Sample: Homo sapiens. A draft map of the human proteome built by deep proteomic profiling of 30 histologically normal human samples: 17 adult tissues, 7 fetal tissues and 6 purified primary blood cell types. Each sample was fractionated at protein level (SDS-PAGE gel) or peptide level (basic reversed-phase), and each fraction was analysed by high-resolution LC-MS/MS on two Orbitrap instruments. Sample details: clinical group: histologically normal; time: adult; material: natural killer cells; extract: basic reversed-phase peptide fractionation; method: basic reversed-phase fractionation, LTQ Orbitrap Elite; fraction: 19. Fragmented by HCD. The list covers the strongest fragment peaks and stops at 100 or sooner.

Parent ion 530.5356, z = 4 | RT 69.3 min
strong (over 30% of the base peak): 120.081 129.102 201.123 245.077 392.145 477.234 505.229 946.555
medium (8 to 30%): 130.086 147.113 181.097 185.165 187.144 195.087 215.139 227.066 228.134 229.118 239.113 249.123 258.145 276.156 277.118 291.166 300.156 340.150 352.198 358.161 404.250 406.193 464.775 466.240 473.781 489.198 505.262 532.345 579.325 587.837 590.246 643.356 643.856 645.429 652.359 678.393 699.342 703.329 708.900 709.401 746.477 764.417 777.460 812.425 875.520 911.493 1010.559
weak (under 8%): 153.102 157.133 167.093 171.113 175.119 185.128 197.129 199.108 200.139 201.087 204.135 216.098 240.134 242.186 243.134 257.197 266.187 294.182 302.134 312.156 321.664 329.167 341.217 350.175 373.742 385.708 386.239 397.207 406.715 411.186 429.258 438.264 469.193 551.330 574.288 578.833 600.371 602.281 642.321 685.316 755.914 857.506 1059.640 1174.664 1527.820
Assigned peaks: 147.113 [y1] | 276.156 [y2] | 404.250 [y3] | 532.345 [y4] | 645.429 [y5] | 746.477 [y6] | 373.742 [y6^2+] | 875.520 [y7] | 438.264 [y7^2+] | 946.555 [y8] | 473.781 [y8^2+] | 1059.640 [y9] | 1174.664 [y10] | 587.837 [y10^2+] | 652.359 [y11^2+] | 708.900 [y12^2+] | 277.118 [b2] | 392.145 [b3] | 505.229 [b4] | 602.281 [b5] | 703.329 [b6] | 129.102 [y1-H2O] | 130.086 [y1-NH3] | 258.145 [y2-H2O] | 386.239 [y3-H2O] | 857.506 [y7-H2O] | 429.258 [y7-H2O^2+] | 464.775 [y8-H2O^2+] | 578.833 [y10-H2O^2+] | 579.325 [y10-NH3^2+] | 643.356 [y11-H2O^2+] | 685.316 [b6-H2O] | 249.123 [a2] | 477.234 [a4] | 574.288 [a5] | 157.133 [internal LA-CO] | 171.113 [internal PT-CO] | 181.097 [internal PT-H2O] | 185.128 [internal LA] | 187.144 [internal TL-CO] | 197.129 [internal TL-H2O] | 199.108 [internal PT] | 201.087 [internal AE] | 201.123 [internal DI-CO] | 215.139 [internal TL] | 227.066 [internal ED-H2O] | 229.118 [internal DI] | 242.186 [internal LK] | 243.134 [internal LE] | 245.077 [internal ED] | 257.197 [internal KK] | 300.156 [internal DLA] | 302.134 [internal AET] | 340.150 [internal EDI-H2O] | 358.161 [internal EDI] | 120.081 [immonium F] | 643.856 [y11-H2O^2+ isotope] | 709.401 [y12^2+ isotope]
Proposed peptide: FEDIPTLEDLAETLKKEK (confident, 99%)
Molecular formula: C95H155N21O33
Mass error: +1.7 ppm
Share of listed intensity explained: 73%
Protein match: Gamma-interferon-inducible protein 16 (IFI16, Q16666)
Position in protein: 69-86
Observed mass: 2118.113 Da
Order not fixed by the main ion series: F1-E2